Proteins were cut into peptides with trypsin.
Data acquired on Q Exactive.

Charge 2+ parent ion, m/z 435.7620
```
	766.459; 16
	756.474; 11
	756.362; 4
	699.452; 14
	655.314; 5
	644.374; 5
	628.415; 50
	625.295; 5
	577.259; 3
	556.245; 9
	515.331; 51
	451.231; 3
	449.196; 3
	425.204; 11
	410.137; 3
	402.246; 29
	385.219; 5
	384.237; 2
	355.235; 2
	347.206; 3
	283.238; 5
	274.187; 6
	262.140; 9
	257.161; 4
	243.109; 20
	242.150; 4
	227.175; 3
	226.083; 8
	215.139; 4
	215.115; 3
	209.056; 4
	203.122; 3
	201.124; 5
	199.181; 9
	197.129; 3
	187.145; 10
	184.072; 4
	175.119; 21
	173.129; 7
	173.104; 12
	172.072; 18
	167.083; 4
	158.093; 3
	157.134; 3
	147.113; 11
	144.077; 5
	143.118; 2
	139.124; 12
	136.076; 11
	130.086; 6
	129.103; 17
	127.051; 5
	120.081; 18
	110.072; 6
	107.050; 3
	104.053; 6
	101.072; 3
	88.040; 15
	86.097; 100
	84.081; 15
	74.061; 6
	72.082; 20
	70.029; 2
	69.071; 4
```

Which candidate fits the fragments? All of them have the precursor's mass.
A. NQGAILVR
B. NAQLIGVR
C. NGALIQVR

NGALIQVR, choice C.

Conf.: high
Identified fragments: 86.097 = immonium L/I, 515.331 = y4, 628.415 = y5, 402.246 = y3, 175.119 = y1, 72.082 = immonium V, 243.109 = b3, 172.072 = b2, 699.452 = y6, 756.474 = y7, 199.181 = internal LI-28, 226.083 = b3-17, 274.187 = y2, 144.077 = a2, 385.219 = y3-17, 257.161 = y2-17, 242.150 = internal IQ, 215.115 = a3, 101.072 = immonium Q, 158.093 = y1-17, 227.175 = internal LI, 384.237 = y3-18, 355.235 = internal LIQ
Probably mixed in: ITVMYDK, 2+, precursor 435.23. Ions: 147.113 = y1, 215.139 = b2, 262.140 = y2, 425.204 = y3, 556.245 = y4, 655.314 = y5, 756.362 = y6